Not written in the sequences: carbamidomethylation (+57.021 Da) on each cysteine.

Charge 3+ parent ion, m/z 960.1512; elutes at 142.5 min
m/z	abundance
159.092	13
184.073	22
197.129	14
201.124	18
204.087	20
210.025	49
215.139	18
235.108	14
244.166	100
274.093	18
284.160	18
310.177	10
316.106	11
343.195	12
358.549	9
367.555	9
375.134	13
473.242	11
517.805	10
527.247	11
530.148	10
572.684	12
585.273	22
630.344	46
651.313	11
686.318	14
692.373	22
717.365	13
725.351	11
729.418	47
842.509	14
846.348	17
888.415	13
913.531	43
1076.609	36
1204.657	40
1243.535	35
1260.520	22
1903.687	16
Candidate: MENPLTCGEEVSITIQYAIVGETVPK
Probability: 0.90
Runners-up: none in contention
Formula: C125H204N30O43S2; Matched intensity: 58%; Bond coverage: 12 of 25; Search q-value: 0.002; From protein: Alpha-2-macroglobulin (LOC106580921, A0A1S3NRT6); Species: Salmo salar
Explained peaks: internal-VP = 197.129; internal-SI = 201.124; internal-LT = 215.139; internal-YA = 235.108; y_2 = 244.166; internal-TIQ = 343.195; b_3 = 375.134; b_5 = 585.273; y_6 = 630.344; b_6 = 686.318; y_7 = 729.418; y_8 = 842.509; b_7 = 846.348; y_9 = 913.531; y_10 = 1076.609; y_11 = 1204.657; b_11 = 1260.520

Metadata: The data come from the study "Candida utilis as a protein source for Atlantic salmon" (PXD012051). The origin of the sample is Salmo salar. Experimental condition: material: blood plasma. Peptides were generated by digestion with trypsin. Instrument | Q Exactive.